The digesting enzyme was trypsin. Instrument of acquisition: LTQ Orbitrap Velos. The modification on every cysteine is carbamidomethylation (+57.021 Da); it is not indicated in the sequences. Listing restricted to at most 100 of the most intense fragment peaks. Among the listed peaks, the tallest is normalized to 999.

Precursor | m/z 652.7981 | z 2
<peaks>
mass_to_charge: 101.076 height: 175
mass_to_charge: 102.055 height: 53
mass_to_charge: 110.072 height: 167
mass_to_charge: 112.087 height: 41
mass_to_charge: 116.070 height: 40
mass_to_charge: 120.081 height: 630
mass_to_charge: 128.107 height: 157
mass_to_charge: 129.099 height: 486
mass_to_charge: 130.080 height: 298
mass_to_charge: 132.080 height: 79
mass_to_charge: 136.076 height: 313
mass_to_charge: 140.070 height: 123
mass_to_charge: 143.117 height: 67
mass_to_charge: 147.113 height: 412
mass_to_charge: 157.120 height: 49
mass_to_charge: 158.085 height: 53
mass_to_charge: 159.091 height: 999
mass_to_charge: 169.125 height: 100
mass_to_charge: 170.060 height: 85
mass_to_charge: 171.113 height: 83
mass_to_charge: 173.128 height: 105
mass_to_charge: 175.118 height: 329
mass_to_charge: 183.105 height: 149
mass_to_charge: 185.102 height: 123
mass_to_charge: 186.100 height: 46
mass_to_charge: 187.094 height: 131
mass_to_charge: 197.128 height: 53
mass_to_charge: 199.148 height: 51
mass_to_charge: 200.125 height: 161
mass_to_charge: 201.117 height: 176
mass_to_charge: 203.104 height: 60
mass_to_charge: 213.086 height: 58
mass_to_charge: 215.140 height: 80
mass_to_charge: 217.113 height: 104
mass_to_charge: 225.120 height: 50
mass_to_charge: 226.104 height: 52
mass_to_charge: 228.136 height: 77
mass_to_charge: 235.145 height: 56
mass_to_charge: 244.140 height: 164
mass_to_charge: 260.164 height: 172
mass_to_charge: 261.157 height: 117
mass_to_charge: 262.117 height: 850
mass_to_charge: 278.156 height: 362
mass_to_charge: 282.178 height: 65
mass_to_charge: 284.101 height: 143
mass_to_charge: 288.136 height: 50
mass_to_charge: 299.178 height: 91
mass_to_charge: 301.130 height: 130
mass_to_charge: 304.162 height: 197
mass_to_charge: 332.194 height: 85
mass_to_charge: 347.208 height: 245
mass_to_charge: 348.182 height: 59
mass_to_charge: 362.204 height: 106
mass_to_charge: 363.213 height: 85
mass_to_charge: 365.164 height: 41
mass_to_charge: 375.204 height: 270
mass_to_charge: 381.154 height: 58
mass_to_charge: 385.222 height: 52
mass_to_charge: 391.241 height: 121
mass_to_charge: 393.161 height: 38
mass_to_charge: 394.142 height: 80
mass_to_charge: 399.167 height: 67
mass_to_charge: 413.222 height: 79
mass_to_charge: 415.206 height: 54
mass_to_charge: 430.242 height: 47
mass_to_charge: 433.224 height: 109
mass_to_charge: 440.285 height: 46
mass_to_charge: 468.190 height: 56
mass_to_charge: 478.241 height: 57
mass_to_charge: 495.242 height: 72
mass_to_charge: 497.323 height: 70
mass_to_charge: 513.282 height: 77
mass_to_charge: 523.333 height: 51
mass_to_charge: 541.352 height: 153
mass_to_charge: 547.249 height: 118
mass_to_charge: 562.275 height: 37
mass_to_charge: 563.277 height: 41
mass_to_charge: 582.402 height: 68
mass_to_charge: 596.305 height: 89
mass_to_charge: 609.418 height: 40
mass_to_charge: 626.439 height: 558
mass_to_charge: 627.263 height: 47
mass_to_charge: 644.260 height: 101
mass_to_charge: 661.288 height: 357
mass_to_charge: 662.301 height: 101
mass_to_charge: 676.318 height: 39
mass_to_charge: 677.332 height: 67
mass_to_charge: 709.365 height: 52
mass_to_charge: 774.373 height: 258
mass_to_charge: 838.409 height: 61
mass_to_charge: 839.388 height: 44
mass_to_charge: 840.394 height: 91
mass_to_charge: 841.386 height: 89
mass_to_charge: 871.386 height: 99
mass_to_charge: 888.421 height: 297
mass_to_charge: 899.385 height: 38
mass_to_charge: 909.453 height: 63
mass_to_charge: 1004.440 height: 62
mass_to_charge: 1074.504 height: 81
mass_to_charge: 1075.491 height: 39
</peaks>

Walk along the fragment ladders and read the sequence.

The uncharged mass of the precursor at m/z 652.7981 (2+) is 1303.582 Da.

y ladder, starting at 19.018 for water plus a proton, read from the C-terminus:
y1 175.118: +156.100 = R
y2 304.162: +129.044 = E
y4 547.249: +243.087 = a gap that fits D + Q, or E + N, or G + W (order open)
y5 661.288: +114.039 = N
y6 774.373: +113.085 = L/I
y7 888.421: +114.048 = N
y8 1074.504: +186.083 = W
The whole peptide (MH+) lies 230.08 above the last y ion, matching a gap that fits E + T (order open)

Result: {230.08}WNLN{243.087}ER, incomplete where a mass is shown. L = Leu or Ile.

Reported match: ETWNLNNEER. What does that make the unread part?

230.08: ET, 230.090 by calculation
243.087: NE, 243.086 by calculation
Calculated mass 1303.579 Da; observed 1303.582 Da.

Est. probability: 0.99
What each peak is: 102.055 (a1) | 112.087 (immonium R-NH3) | 159.091 (immonium W) | 175.118 (y1) | 203.104 (a2) | 213.086 (b2-H2O) | 304.162 (y2) | 399.167 (b3-H2O) | 547.249 (y4) | 644.260 (y5-NH3) | 661.288 (y5) | 774.373 (y6) | 871.386 (y7-NH3) | 888.421 (y7) | 1074.504 (y8)